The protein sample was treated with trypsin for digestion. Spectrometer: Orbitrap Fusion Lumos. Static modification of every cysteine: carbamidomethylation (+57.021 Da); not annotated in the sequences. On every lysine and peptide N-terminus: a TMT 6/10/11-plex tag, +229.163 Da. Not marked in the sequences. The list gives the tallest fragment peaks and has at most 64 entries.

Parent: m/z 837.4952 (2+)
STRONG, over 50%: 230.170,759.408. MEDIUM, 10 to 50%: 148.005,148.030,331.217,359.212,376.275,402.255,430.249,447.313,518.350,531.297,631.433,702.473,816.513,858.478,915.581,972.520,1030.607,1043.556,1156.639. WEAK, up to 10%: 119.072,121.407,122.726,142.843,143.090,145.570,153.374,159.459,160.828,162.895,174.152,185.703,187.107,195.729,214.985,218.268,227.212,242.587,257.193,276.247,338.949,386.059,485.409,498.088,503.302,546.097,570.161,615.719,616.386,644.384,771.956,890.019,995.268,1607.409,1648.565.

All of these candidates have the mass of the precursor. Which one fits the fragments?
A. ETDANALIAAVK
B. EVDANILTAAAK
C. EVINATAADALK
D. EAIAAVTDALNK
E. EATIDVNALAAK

EATIDVNALAAK (E). The number of matched b and y ions is 2 for A, 5 for B, 2 for C, 3 for D and 17 for E.

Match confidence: 0.99
Peak labels:
mz,ion
376.275,y1 +K
447.313,y2 +A
518.350,y3 +A
631.433,y4 +L
702.473,y5 +A
816.513,y6 +N
915.581,y7 +V
1030.607,y8 +D
359.212,b1 +E
430.249,b2 +A
531.297,b3 +T
644.384,b4 +I
759.408,b5 +D
858.478,b6 +V
972.520,b7 +N
1043.556,b8 +A
1156.639,b9 +L
331.217,a1
402.255,a2
503.302,a3
616.386,a4
230.170,intact tag